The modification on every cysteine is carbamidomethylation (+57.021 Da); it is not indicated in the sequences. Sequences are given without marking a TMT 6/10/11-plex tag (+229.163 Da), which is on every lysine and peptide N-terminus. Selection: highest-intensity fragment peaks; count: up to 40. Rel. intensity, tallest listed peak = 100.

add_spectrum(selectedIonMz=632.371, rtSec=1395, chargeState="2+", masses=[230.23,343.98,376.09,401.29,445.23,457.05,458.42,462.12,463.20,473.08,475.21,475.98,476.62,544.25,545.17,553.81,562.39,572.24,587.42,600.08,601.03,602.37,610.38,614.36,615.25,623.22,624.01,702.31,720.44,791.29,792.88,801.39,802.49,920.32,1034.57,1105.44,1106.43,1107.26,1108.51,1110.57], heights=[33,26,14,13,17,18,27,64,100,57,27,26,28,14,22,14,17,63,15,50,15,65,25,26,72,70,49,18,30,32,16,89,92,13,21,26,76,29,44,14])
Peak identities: 343.98 b1; 376.09 y1; 445.23 a2 or y2-H2O; 463.20 y2; 473.08 b2; 544.25 b3; 545.17 y3-NH3; 562.39 y3; 623.22 prec-H2O²⁺; 702.31 b5; 720.44 y5; 791.29 y6; 801.39 b6; 920.32 y7
Proposed peptide: NEASAVSK (prob. 98%)
Molecular formula: C48[13C]8H96N12[15N]2O18 | Theoretical neutral mass: 1262.7236 Da | Cleavages seen: 6 of 7 | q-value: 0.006

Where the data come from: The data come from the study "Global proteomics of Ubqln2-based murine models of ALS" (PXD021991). The study covers Homo sapiens and Mus musculus. Recorded for this sample: material: hippocampus; tmt channels: Ubqln2 knockout and wild type littermates mixed; method: TMT10-plex SPS-MS3, Orbitrap Fusion; fraction: 12. The protease here was trypsin. Which fragmentation method? CID. Fragment masses are of low resolution, good to about 0.5 m/z.